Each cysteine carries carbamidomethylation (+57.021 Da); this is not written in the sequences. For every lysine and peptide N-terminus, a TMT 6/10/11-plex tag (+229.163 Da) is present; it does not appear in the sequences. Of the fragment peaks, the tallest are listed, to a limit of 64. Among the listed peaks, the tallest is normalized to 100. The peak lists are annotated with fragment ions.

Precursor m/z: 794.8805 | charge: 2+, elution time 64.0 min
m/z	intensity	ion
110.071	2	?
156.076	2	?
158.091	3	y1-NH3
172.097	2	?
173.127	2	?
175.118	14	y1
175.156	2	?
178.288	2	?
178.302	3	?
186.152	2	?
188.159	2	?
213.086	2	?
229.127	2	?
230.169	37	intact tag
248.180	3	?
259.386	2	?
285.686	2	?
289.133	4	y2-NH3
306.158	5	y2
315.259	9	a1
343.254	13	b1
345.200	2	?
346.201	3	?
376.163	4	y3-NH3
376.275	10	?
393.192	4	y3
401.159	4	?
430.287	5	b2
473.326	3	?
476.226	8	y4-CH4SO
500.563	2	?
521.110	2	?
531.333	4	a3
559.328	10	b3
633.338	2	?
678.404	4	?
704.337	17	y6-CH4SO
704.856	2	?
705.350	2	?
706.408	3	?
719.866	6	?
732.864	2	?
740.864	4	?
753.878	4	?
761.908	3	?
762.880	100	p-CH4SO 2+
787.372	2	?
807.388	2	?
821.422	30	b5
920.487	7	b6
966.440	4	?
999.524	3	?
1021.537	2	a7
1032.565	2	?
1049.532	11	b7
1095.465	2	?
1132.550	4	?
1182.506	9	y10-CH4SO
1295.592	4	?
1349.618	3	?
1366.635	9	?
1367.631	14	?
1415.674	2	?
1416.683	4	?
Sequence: LSEFDVEM(+15.99)SMR
Certainty: secure
Elemental formula: C64[13C]4H110N15[15N]O23S2
Monoisotopic mass: 1587.7476 Da
Precursor mass error: -0.7 ppm
Share of listed intensity explained: 67%
Bond coverage: 9 of 10
Precursor neutral mass: 1587.746 Da

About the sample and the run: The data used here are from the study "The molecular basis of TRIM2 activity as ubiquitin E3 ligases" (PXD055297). The study's record names Homo sapiens and Mus musculus. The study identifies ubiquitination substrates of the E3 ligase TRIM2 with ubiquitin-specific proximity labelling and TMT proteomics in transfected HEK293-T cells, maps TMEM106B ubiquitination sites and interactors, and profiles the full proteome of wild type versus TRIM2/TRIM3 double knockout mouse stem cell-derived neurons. Lysis, reduction/alkylation, SP3 trypsin digestion, TMT isobaric labelling, pooling, offline high pH reversed-phase fractionation; nanoLC C18 with DDA on Orbitrap Fusion Lumos, positive mode. Recorded for this sample: method: TMT isobaric labelling, high pH reversed-phase fractionation, nanoLC-MS/MS DDA; fraction: fraction 10. Enzyme used for proteolysis: trypsin. Which fragmentation method? HCD.